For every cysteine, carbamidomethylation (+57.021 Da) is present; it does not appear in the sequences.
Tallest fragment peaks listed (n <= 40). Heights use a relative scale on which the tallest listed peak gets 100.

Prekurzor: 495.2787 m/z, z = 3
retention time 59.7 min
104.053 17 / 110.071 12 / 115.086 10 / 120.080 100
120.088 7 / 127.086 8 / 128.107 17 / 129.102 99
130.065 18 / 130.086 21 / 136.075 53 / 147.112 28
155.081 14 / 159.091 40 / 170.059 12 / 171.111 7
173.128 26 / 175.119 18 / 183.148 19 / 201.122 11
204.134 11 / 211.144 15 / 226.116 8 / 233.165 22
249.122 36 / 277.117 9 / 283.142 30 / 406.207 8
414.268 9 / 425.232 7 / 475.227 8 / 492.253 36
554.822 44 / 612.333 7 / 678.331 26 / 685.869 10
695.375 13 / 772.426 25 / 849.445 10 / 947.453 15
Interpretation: IFDPDRVLNPGIK
Confidence: highly likely, 90%
Molecular formula: C68H110N18O19
Bonds covered: 5 of 12
Identified fragments:
| m/z | ion |
|---|---|
| 147.112 | y1+ |
| 414.268 | y4+ |
| 554.822 | y10++ |
| 612.333 | y11++ |
| 685.869 | y12++ |
| 129.102 | y1-H2O+ |
| 130.086 | y1-NH3+ |
| 233.165 | a2+ |
| 695.375 | internal PDRVLN |
| 120.080 | immonium F |

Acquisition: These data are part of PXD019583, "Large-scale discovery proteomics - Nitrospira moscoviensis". Species: Nitrospira moscoviensis. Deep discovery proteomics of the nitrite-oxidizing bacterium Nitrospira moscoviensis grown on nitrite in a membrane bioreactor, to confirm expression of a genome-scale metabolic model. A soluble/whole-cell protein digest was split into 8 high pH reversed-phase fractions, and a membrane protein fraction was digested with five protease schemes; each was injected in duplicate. Sample conditions: run type: fraction series; strain: M-1; genome: NZ_CP011801.1; material: cells; medium: NOB mineral salts medium with nitrite; setting: membrane bioreactor, steady state; extract: soluble protein fraction, high pH reversed-phase fractionated; fraction: high pH fraction 6. Protease: trypsin. Instrument | Q Exactive.